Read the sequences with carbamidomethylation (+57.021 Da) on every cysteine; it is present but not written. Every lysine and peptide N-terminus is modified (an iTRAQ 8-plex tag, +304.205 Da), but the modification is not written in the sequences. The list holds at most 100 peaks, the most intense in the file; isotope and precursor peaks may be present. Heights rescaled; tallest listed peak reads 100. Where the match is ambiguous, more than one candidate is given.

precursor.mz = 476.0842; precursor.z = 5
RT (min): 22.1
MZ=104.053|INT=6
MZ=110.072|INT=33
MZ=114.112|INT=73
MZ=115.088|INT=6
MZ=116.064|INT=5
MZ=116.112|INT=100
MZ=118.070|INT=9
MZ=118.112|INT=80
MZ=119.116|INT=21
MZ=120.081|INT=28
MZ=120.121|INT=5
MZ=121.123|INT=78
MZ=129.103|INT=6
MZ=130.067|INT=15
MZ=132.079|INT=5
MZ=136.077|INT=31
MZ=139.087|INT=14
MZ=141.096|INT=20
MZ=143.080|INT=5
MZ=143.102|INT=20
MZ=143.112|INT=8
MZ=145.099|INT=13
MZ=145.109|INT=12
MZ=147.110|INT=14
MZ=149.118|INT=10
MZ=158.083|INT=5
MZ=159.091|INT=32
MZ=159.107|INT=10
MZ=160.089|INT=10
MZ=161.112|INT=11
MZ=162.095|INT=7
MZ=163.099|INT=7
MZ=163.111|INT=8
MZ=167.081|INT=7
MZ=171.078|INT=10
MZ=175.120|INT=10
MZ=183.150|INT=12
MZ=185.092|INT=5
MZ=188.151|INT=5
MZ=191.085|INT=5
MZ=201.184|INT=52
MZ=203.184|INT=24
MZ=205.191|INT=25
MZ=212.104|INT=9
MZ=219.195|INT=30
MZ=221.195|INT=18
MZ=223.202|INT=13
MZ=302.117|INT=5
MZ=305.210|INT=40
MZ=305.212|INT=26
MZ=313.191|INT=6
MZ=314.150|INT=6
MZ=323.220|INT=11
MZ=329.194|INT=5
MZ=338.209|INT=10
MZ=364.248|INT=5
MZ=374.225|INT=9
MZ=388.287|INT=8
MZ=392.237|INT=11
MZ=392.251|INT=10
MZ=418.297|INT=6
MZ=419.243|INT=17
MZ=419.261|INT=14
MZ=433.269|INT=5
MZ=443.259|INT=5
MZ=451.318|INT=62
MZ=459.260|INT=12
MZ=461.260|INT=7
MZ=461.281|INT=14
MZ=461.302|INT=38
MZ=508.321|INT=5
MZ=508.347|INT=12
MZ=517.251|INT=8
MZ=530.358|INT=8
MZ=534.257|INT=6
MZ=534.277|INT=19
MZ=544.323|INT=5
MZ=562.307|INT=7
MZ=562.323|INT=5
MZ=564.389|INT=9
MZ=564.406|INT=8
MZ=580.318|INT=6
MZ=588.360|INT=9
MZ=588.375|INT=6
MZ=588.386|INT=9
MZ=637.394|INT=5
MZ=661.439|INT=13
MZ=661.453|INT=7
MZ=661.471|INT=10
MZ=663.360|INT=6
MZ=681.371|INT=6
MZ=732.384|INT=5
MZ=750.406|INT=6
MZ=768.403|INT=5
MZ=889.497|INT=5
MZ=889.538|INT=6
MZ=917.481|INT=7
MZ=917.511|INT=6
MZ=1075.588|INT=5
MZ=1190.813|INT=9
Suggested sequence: SSTTSMTSVPKPLK 90%
PTMs: only the fixed ones
Theoretical neutral mass: 2375.3862 Da
Precursor error: -0.7 ppm
Share of listed intensity explained: 36%
Bond coverage: 8 of 13
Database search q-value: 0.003
Protein match: 26S proteasome non-ATPase regulatory subunit 2 (PSMD2, A0ABI7YNY0)
Position in protein: 84-97
Assignments: 451.318 y1 +K | 564.406 y2 +L | 661.453 y3 +P | 1190.813 y5 +PK | 392.251 b1 +S | 580.318 b3 +ST | 681.371 b4 +T | 768.403 b5 +S | 461.260 b2-H2O | 562.307 b3-H2O | 663.360 b4-H2O | 750.406 b5-H2O | 364.248 a1 | 104.053 imm(M) | 305.212 whole tag | 114.112 reporter | 116.112 reporter | 118.112 reporter | 119.116 reporter | 120.121 reporter | 121.123 reporter

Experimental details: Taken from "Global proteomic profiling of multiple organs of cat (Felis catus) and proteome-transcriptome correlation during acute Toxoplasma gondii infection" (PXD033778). Sample organism: Felis catus. Recorded for this sample: time: 7 days post-infection. The digestion used trypsin. Spectra were acquired on TripleTOF 5600.